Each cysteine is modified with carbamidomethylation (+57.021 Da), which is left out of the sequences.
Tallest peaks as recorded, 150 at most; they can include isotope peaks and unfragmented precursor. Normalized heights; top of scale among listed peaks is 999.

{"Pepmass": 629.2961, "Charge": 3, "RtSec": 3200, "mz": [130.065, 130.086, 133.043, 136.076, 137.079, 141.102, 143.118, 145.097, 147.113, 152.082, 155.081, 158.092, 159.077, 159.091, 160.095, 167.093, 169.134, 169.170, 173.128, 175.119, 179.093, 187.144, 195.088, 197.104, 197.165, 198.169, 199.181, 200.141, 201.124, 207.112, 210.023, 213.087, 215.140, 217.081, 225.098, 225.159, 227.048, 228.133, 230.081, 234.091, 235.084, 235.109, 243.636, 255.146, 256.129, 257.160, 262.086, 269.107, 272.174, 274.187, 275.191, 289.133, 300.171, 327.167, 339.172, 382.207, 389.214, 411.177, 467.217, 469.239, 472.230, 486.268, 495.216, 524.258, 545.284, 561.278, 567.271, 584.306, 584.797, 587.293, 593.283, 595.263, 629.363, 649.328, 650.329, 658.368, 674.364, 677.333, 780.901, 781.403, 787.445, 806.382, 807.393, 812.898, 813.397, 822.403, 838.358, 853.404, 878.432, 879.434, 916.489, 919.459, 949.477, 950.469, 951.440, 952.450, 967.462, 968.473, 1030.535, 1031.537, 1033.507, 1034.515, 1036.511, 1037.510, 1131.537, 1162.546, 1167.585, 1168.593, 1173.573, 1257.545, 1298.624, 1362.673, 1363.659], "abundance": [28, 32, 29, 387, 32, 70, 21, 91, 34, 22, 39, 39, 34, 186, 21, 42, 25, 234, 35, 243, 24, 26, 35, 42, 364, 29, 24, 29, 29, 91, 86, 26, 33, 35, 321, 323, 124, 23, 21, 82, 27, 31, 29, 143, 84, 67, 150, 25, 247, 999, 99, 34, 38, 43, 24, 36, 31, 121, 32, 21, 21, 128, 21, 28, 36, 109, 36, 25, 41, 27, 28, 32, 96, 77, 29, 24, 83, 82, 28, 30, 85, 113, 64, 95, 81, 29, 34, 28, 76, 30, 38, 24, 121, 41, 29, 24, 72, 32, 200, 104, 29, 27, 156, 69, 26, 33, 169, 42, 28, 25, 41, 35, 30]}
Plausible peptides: {"TCPGTAMHNEIISW[Oxidation]PR": 0.70}
Observed mass: 1884.866 Da
What each peak is: y1 (175.119), y2 (272.174), y4 (561.278), y5 (674.364), y6 (787.445), y7 (916.489), y8 (1030.535), y9 (1167.585), y9++ (584.306), y10 (1298.624), y14++ (812.898), b2 (262.086), y1-NH3 (158.092), y2-NH3 (255.146), a2 (234.091), PGT internal (256.129), PGTA internal (327.167), PGTAMH internal (595.263), Imm-C(cam) (133.043), Imm-W (159.091), Imm-W M+1 (160.095), y14++ M+1 (813.397), y8 M+1 (1031.537), y9 M+1 (1168.593)

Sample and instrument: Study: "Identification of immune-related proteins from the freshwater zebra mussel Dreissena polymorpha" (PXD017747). Species sampled: Dreissena polymorpha. The peptides come from proteins digested with trypsin. The experiment used Q Exactive HF as its mass spectrometer.